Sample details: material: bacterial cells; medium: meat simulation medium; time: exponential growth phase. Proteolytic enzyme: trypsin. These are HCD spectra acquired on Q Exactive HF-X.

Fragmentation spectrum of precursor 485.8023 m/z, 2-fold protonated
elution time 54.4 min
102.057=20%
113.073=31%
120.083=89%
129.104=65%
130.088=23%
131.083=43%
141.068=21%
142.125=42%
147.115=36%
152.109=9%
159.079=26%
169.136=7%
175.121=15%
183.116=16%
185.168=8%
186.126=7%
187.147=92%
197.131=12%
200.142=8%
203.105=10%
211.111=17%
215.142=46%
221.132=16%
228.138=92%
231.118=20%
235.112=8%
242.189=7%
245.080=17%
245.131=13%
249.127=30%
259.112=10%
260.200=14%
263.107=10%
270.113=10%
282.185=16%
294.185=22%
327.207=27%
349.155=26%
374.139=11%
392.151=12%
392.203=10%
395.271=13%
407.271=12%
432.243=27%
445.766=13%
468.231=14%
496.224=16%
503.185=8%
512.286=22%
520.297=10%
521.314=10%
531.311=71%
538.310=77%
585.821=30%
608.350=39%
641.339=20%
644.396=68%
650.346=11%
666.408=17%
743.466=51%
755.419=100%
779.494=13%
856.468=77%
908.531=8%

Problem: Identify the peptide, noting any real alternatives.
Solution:
* LNVLVAWR	99%

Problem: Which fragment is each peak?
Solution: {"175.121": "y1", "200.142": "a2", "211.111": "b2-NH3", "228.138": "b2", "327.207": "b3", "432.243": "y3", "531.311": "y4", "644.396": "y5", "743.466": "y6"}
Probably co-isolated: ITFSNFLK, charge 2, m/z 485.28; its peaks: y1 147.115, b2 215.142, y2 260.200, y3 407.271, y4 521.314, y5 608.350, y6 755.419, y7 856.468